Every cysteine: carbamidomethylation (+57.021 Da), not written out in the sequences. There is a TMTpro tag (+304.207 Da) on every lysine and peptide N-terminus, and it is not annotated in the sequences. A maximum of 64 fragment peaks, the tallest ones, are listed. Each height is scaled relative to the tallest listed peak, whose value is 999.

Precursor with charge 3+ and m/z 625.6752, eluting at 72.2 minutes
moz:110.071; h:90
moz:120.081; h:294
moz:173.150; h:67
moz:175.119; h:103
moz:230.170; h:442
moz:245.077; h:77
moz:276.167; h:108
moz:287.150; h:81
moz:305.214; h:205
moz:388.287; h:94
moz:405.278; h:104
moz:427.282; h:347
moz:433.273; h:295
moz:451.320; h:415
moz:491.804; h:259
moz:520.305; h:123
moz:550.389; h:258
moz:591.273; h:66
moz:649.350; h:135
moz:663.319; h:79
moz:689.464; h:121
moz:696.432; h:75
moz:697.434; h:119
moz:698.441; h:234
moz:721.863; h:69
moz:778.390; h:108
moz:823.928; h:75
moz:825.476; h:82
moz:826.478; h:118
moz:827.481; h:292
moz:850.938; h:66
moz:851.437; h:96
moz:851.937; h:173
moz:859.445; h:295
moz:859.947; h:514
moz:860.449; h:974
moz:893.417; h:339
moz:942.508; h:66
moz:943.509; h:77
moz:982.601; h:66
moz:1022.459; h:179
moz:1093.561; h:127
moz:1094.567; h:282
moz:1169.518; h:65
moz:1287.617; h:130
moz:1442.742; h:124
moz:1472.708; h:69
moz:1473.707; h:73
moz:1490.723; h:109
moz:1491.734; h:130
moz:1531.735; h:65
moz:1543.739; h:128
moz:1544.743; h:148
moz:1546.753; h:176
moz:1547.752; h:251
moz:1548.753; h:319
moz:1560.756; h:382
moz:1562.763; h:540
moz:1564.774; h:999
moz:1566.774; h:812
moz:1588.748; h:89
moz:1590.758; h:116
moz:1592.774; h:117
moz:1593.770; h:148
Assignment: QSEEDEFRVK [0.99]
Formula: C69[13C]14H133N17[15N]4O27; Calculated monoisotopic mass: 1874.0031 Da; Share of listed intensity explained: 27%; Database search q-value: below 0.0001; Taxon: Homo sapiens; Residues the ladder does not order: none
Assignments:
- F immonium, 120.081
- tag ion, 305.214
- a(1), 405.278
- y(4)^2, 427.282
- b(1), 433.273
- y(1), 451.320
- y(5)^2, 491.804
- b(2), 520.305
- y(2), 550.389
- b(3), 649.350
- b(8)^2, 663.319
- y(3)-NH3, 689.464
- b(4), 778.390
- b(5), 893.417
- y(5), 982.601
- b(6), 1022.459
- b(7), 1169.518
- y(9), 1442.742

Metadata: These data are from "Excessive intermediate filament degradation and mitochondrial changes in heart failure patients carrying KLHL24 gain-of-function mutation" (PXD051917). The specimen is from Homo sapiens. Enzymatic digestion was performed using trypsin. Instrument: Orbitrap Exploris 480; fragmentation: HCD.